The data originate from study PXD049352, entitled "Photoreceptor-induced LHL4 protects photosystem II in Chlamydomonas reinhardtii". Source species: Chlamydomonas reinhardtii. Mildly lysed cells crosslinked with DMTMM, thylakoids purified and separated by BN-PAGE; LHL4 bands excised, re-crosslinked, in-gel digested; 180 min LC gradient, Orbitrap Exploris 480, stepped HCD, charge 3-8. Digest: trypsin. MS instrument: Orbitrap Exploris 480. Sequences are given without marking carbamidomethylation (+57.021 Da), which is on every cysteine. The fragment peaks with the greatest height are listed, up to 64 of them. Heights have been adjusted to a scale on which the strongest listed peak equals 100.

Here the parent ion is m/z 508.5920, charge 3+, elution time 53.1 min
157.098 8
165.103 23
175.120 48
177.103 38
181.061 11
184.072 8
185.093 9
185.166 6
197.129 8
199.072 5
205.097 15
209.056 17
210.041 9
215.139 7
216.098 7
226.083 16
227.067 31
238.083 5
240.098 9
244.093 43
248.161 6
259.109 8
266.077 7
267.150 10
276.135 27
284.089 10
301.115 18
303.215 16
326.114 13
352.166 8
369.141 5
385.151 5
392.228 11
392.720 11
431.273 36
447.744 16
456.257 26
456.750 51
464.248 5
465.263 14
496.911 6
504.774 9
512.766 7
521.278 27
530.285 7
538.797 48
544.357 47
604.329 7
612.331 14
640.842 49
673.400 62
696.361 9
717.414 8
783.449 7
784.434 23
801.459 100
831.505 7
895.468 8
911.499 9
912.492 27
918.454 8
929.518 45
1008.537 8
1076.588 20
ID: DQGFFQQEIQKR
Probability correct: 99%
Modified residues: none
Molecular formula: C67H102N20O21
Mass error: +0.9 ppm
Share of listed intensity explained: 75%
Bond coverage: 10 of 11
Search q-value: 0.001
Source protein: Photosystem II CP47 reaction center protein (psbB, P37255)
Position in protein: 276-287
Organism: Chlamydomonas reinhardtii
Precursor neutral mass: 1522.754 Da
Residues the ladder does not order: D1-Q2
Labelled peaks:
- 175.12: y1
- 303.22: y2
- 431.27: y3
- 544.36: y4
- 673.40: y5
- 801.46: y6
- 929.52: y7
- 465.26: y7^2
- 1076.59: y8
- 538.80: y8^2
- 612.33: y9^2
- 640.84: y10^2
- 244.09: b2
- 301.12: b3
- 783.45: y6-H2O
- 784.43: y6-NH3
- 392.23: y6-H2O^2
- 392.72: y6-NH3^2
- 911.50: y7-H2O
- 912.49: y7-NH3
- 456.26: y7-H2O^2
- 456.75: y7-NH3^2
- 530.29: y8-NH3^2
- 696.36: y11-NH3^2
- 226.08: b2-H2O
- 227.07: b2-NH3
- 284.09: b3-NH3
- 216.10: a2
- 177.10: internal GF-CO
- 205.10: internal GF
- 276.14: internal FQ
- 352.17: internal GFF